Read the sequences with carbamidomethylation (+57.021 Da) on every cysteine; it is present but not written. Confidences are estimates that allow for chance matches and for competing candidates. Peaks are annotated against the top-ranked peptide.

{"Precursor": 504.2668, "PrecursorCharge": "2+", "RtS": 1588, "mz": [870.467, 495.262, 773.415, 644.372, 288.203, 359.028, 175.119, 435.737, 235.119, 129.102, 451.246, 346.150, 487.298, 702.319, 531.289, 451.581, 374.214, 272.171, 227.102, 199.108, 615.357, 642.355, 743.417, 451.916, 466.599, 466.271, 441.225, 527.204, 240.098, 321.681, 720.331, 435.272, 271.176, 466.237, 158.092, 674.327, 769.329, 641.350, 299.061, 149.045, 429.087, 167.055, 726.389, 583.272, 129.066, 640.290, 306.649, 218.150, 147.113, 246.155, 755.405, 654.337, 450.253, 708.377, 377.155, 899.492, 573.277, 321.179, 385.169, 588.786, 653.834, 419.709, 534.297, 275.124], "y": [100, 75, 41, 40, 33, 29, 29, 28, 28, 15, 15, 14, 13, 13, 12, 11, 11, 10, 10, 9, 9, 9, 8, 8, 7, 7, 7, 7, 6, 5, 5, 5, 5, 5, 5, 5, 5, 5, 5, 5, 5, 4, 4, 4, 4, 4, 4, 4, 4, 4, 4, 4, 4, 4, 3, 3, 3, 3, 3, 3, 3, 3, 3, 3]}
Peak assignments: 175.119: y(1) +R | 288.203: y(2) +L | 531.289: y(4) +NE | 644.372: y(5) +I | 773.415: y(6) +E | 870.467: y(7) +P | 435.737: y(7)^2 | 235.119: b(2) +HP | 720.331: b(6) | 158.092: y(1)-NH3 | 271.176: y(2)-NH3 | 755.405: y(6)-H2O | 346.150: b(3)-H2O | 573.277: b(5)-H2O | 702.319: b(6)-H2O | 495.262: precursor-H2O^2 | 199.108: int(PE-CO) | 227.102: int(PE) | 583.272: int(PEINE)
Sequences that fit: {"HPEINELR": "firm"}
Modified residues: none
Error: -0.5 ppm
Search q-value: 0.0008
Order not shown by the fragments: N5-E6

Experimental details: The proteins were cleaved with trypsin. Spectra were acquired on Orbitrap Fusion.